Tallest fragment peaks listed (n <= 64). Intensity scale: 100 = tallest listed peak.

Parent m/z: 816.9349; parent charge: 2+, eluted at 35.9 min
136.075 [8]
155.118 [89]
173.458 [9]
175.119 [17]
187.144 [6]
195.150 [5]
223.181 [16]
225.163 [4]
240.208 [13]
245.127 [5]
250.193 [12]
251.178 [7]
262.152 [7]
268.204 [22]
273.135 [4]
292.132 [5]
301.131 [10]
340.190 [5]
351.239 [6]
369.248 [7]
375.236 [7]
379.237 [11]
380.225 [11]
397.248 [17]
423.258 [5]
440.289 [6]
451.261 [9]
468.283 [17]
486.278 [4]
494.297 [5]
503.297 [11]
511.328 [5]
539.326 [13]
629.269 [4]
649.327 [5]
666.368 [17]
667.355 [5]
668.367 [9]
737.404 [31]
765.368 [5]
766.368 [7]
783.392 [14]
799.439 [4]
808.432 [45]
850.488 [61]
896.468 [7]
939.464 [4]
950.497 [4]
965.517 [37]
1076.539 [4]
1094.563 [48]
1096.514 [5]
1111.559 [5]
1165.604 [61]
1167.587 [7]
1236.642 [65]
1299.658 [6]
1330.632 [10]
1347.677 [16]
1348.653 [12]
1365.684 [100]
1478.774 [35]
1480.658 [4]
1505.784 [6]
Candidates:
#1 [Delta:H(2)C(2)]-KLEAAEDIAYQLSR (high, 90%)
Mods: an acetaldehyde adduct on the N-terminus
Theoretical neutral mass: 1631.8519 Da
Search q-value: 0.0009
Measured neutral mass: 1631.855 Da
Annotation:
y1	175.12
y2	262.15
y3	375.24
y4	503.30
y5	666.37
y6	737.40
y7	850.49
y8	965.52
y9	1094.56
y10	1165.60
y11	1236.64
y12	1365.68
y13	1478.77
b1	155.12
b2	268.20
b3	397.25
b4	468.28
b5	539.33
b6	668.37
b7	783.39
b8	896.47
y2-NH3	245.13
y4-NH3	486.28
y5-NH3	649.33
y9-H2O	1076.54
y12-H2O	1347.68
y12-NH3	1348.65
b2-H2O	250.19
b2-NH3	251.18
b3-H2O	379.24
b3-NH3	380.23
b4-NH3	451.26
b7-H2O	765.37
b7-NH3	766.37
b9-NH3	950.50
a2	240.21
a3	369.25
a4	440.29
a5	511.33
parent-NH3++	808.43
YQ internal	292.13
Y immonium	136.08

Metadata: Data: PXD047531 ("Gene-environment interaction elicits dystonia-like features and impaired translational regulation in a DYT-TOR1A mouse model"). The sample was prepared from Mus musculus. The study tests whether a peripheral nerve crush injury triggers dystonia-like movement in mice carrying the DYT-TOR1A knock-in mutation, compared with wild-type mice. Cortex, striatum and cerebellum from injured and naive animals were profiled by proteomics as part of a multi-omic analysis. Tissue lysed in RIPA buffer, acetone precipitated, reduced and alkylated, separated by SDS-PAGE, each lane cut into 15 slices and digested in-gel with trypsin; nanoLC-MS/MS on Orbitrap Fusion, 30 min C18 gradient, HCD, data-dependent label-free acquisition. Sample conditions: material: cerebral cortex; treatment: naive (no nerve injury); fraction: 5. For digestion, trypsin was used. Which instrument and fragmentation? Orbitrap Fusion and HCD.